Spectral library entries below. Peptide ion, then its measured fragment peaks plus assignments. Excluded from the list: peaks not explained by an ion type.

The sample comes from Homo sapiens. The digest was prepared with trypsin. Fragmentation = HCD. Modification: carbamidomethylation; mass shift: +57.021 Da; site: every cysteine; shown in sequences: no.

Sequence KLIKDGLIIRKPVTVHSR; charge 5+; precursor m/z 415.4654
169.133	5 "b3-H2O++"
173.128	7 "int. VT-CO"
175.118	27 "y1"
199.180	69 "int. LI-CO"
200.108	58 "y3++"
201.123	5 "int. VT"
225.160	23 "b2-NH3"
227.176	9 "int. LI"
242.185	9 "b2"
244.129	7 "int. KD"
245.128	5 "y2-NH3"
249.642	5 "y4++"
262.151	65 "y2"
270.193	5 "int. IR"
286.139	5 "int. DGL"
291.187	5 "b5-NH3++"
300.163	5 "y5++"
355.269	7 "b3"
381.198	6 "y3-H2O"
382.183	6 "y3-NH3"
384.264	5 "b10+++"
398.240	6 "y10+++"
399.208	100 "y3"
412.063	6 "parent-NH3^5"
435.942	24 "y11+++"
473.632	8 "y12+++"
492.644	24 "y13+++"
498.280	36 "y4"
511.370	8 "int. IIRK"
530.984	28 "y14+++"
540.325	9 "y9++"
573.685	39 "y15+++"
596.866	44 "y10++"
599.326	69 "y5"
644.902	7 "y11-NH3++"
653.406	73 "y11++"
709.950	7 "y12++"
738.458	44 "y13++"
787.464	10 "y14-NH3++"
795.445	21 "y7"
795.975	70 "y14++"
P(correct): 99%

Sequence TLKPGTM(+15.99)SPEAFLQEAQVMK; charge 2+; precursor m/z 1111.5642
129.102	100 "y1-H2O"
130.086	4 "y1-NH3"
147.113	10 "y1"
187.144	20 "a2"
215.139	7 "b2"
256.129	8 "int. PGT"
260.143	4 "y2-H2O"
278.153	22 "y2"
329.146	8 "int. QEA"
359.174	4 "int. QVM"
377.221	14 "y3"
389.218	4 "int. FLQ"
403.163	7 "int. PGTM(+15.99)"
440.287	3 "b4"
490.196	10 "int. PGTM(+15.99)S"
505.280	7 "y4"
576.316	13 "y5"
705.362	9 "y6"
768.422	3 "b8-CH4SO"
815.395	6 "b8-NH3"
816.388	4 "y7-NH3"
823.902	3 "b15++"
833.420	9 "y7"
940.447	11 "y17++"
940.946	14 "y17++ M+1"
946.499	9 "y8"
1093.558	5 "y9"
1129.551	3 "b11"
1164.594	7 "y10"
1390.701	28 "y12"
1477.730	14 "y13"
P(correct): 99%

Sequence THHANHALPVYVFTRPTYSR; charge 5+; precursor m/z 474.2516
110.072	4 "imm(H)"
120.082	12 "imm(F)"
136.076	53 "imm(Y)"
158.093	2 "y1-NH3"
169.134	11 "int. PV-CO"
175.120	6 "y1"
197.129	7 "int. PV"
235.145	8 "int. VY-CO"
239.115	9 "b2"
249.124	1 "int. FT"
263.140	2 "int. VY"
343.183	2 "y8+++"
349.661	12 "b6++"
360.195	3 "b10+++"
376.173	2 "b3"
385.180	32 "b7++"
390.213	2 "y6++"
405.227	1 "int. FTR"
432.719	3 "b8-H2O++"
433.212	3 "b8-NH3++"
440.737	20 "y7++"
441.722	49 "b8++"
490.249	18 "b9++"
505.269	4 "y8-H2O++"
514.272	100 "y8++"
539.783	23 "b10++"
554.797	1 "y9-H2O++"
561.257	2 "b5"
563.806	58 "y9++"
623.317	12 "y5"
645.338	35 "y10++"
698.321	2 "b6"
762.393	3 "y6-NH3"
769.349	5 "b7"
854.444	1 "a8"
864.443	3 "b15-NH3++"
882.438	18 "b8"
1010.509	2 "y8-NH3"
1078.561	3 "b10"
P(correct): 99%

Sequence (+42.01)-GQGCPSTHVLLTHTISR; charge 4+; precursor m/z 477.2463
133.043	13 "imm(C(cam))"
157.097	5 "int. PS-CO"
175.119	8 "y1"
185.092	6 "int. PS"
186.087	8 "int. QG"
190.064	16 "int. GC-CO"
200.103	6 "a2"
209.140	7 "int. HV-CO"
210.087	19 "b2-H2O"
211.071	11 "b2-NH3"
218.059	33 "int. GC"
228.098	30 "b2"
237.135	10 "int. HV"
239.114	12 "int. TH"
262.151	11 "y2"
267.109	9 "b3-H2O"
285.119	8 "b3"
298.169	12 "y5-H2O++"
307.174	22 "y5++"
326.146	5 "int. STH"
338.182	6 "int. THV"
348.693	8 "y6-H2O++"
357.698	13 "y6++"
375.235	27 "y3"
392.900	7 "y10+++"
414.241	9 "y7++"
423.199	19 "int. PSTH"
425.214	5 "int. STHV"
426.583	7 "y11+++"
428.123	6 "b4-NH3"
455.594	8 "y12+++"
461.777	7 "y8-H2O++"
470.783	14 "y8++"
472.990	9 "parent-NH3++++"
473.240	8 "parent-NH3++++ M+1"
487.944	96 "y13+++"
511.312	6 "y9-H2O++"
520.317	16 "y9++"
522.267	22 "int. PSTHV"
541.288	11 "y14+++"
579.840	5 "y10-H2O++"
588.846	25 "y10++"
595.331	7 "y5-H2O"
613.341	35 "y5"
630.364	7 "y11-H2O++"
635.351	16 "int. PSTHVL"
639.369	18 "y11++"
673.880	7 "y12-H2O++"
682.886	21 "y12++"
696.378	8 "y6-H2O"
714.389	42 "y6"
722.407	20 "y13-H2O++"
731.412	100 "y13++"
827.473	32 "y7"
922.548	6 "y8-H2O"
940.558	52 "y8"
1039.626	20 "y9"
P(correct): 99%

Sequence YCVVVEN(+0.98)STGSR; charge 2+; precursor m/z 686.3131
133.043	8 "imm(C(cam))"
136.076	74 "imm(Y)"
171.150	5 "int. VV-CO"
175.120	12 "y1"
199.144	8 "int. VV"
232.112	15 "int. CV-CO"
245.125	7 "y2-NH3"
260.107	13 "int. CV"
296.107	20 "a2"
302.147	4 "y3-NH3"
319.174	8 "y3"
324.102	100 "b2"
359.177	7 "int. CVV"
423.170	39 "b3"
507.252	43 "y5"
604.271	5 "y6-H2O"
622.283	17 "y6"
751.321	42 "y7"
850.391	75 "y8"
949.460	85 "y9"
1048.528	72 "y10"
1208.557	5 "y11"
P(correct): 99%